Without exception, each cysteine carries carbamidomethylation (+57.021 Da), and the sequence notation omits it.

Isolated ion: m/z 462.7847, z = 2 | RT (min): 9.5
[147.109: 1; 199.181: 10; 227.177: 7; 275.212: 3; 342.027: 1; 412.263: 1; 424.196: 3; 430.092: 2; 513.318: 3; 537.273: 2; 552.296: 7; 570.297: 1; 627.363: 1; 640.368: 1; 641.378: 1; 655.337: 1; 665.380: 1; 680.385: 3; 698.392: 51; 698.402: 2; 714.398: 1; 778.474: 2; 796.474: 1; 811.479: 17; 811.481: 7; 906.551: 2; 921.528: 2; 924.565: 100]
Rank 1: ILGQTHKK
Reliability: 99%
Mods: none
Bond coverage: 7 of 7
Residues whose order the peaks leave open: none
Fragment annotation: y1 (147.109) | a2 (199.181) | b2 (227.177) | y2 (275.212) | b4 (412.263) | int. GQTH (424.196) | b5 (513.318) | y5 (641.378) | y6-H2O (680.385) | y6 (698.392) | b7 (778.474) | y7 (811.479) | prec (924.565)

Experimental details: The protease here was trypsin.